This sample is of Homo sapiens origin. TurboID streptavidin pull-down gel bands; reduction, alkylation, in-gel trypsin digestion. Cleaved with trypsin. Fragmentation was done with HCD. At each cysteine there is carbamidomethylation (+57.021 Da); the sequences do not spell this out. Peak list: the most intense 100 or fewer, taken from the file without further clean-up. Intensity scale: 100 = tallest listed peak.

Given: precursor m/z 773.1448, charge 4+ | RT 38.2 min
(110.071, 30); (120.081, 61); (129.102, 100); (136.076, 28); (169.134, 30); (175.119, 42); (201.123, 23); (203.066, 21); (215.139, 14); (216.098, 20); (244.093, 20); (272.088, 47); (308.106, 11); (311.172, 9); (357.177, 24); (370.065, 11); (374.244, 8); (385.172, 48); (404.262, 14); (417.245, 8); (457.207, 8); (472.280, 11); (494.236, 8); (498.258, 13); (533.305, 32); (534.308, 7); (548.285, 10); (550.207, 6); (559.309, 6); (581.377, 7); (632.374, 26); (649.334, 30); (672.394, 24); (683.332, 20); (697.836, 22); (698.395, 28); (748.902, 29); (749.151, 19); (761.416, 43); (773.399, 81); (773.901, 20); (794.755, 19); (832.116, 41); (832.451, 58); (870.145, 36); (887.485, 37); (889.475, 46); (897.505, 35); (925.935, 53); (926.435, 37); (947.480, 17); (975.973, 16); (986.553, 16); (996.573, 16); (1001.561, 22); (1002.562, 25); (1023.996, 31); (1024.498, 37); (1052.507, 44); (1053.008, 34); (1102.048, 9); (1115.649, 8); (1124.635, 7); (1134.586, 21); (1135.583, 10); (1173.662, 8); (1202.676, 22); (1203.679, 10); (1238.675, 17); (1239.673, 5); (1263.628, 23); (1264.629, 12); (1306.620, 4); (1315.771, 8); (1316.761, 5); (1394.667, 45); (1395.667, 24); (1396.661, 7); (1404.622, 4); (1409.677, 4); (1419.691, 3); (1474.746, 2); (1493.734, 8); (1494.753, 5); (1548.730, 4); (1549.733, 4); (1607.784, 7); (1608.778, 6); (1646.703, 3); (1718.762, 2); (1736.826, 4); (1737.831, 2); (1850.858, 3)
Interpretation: TKLESLSQVGPVNENVMEEDLKTMIER
Match confidence: 98%
Next best: none in contention
Elemental formula: C130H221N35O47S2; Mass error: +2.6 ppm; Bonds covered: 17 of 26; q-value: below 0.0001; Protein: Zinc finger protein 638 (ZNF638, Q14966); Order not fixed by the main ion series: T1-E4, S7-Q8, P11-V12, E19-K22, I25-E26
Peak labels: y15^2 at 925.935, y11 at 1394.667, y18^2 at 1052.507, y1 at 175.119, y15^2 iso1 at 926.435, b8 at 887.485, y17^2 iso1 at 1024.498, y18^2 iso1 at 1053.008, y17^2 at 1023.996, y5 at 649.334, b6 at 672.394, y11 iso1 at 1395.667, y10 at 1263.628, y11^2 at 697.836, y9 at 1134.586, b9 at 986.553, y10 iso1 at 1264.629, b4 at 472.280, y9 iso1 at 1135.583, y4 at 548.285, internal PVN at 311.172, y19^2 at 1102.048, y12 at 1493.734, internal VNEN at 457.207, y3 at 417.245, y11 iso2 at 1396.661, y13 at 1607.784, y13 iso1 at 1608.778, b5 at 559.309, y14 at 1736.826, y15 at 1850.858, y14 iso1 at 1737.831